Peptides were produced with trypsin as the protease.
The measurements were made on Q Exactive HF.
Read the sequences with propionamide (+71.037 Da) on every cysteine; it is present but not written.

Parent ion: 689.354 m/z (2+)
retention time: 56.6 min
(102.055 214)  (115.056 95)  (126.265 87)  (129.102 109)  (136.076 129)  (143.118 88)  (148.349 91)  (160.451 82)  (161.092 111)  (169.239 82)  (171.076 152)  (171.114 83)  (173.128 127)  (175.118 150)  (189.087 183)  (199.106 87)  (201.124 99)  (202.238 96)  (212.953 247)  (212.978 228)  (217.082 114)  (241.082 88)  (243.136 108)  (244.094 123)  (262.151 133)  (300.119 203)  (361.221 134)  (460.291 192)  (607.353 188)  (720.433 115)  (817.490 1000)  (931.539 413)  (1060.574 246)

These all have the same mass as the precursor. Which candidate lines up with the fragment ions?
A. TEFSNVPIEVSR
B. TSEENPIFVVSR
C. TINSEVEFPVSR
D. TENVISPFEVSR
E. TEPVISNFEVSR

B, that is, TSEENPIFVVSR. Counting the matched b and y ions gives 3 for A, 10 for B, 3 for C, 3 for D and 3 for E.

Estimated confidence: 99%
Assignments:
ion	m/z
immonium E	102.055
a2	161.092
b2-H2O	171.076
y1	175.118
b2	189.087
internal SE	217.082
internal EN	244.094
y2	262.151
b3-H2O	300.119
y3	361.221
y4	460.291
y5	607.353
y6	720.433
y7	817.490
y8	931.539
y9	1060.574